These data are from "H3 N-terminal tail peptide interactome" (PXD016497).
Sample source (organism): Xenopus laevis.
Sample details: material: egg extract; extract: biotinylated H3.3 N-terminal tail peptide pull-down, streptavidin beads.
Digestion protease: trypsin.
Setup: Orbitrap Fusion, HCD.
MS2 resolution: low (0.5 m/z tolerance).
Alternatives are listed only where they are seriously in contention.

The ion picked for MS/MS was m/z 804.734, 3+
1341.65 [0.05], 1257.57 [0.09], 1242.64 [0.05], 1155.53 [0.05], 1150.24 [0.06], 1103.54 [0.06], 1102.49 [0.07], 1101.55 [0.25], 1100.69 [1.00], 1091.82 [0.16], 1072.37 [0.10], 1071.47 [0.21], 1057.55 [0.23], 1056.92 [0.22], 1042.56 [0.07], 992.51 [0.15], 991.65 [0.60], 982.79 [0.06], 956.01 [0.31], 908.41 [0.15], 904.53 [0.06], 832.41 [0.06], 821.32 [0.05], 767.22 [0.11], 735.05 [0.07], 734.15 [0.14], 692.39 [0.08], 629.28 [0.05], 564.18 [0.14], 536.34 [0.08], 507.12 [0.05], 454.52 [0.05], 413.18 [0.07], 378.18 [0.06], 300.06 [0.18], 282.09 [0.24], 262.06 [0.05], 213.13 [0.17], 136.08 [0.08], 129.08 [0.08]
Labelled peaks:
129.08,y1-H2O
136.08,immonium Y
213.13,b2
282.09,b3-H2O
300.06,b3
378.18,y4
413.18,b4-H2O
507.12,y5
536.34,y10++
564.18,y6
629.28,y12++
692.39,y7
734.15,y21+++ or y14-NH3++
767.22,y22+++
821.32,y8
832.41,b8
904.53,y17++
908.41,y9
956.01,y18++
991.65,y19++
1042.56,b10
1056.92,y20++
1071.47,y10
1072.37,y10 13C
1091.82,y21-H2O++ or y21-NH3++
1100.69,y21++
1150.24,y22++
1155.53,b11
1242.64,b12
1257.57,y12
1341.65,b13
Rank 1: [Acetyl]-AVSMACARPLISVYSEKGESSGK
Conf.: 0.99
Runners-up: -
Formula: C102H170N28O35S2 | Matched intensity: 83% | Cleavages seen: 17 of 22 | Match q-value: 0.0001 | Residues whose order the peaks leave open: A7-R8, P9-L10, S20-K23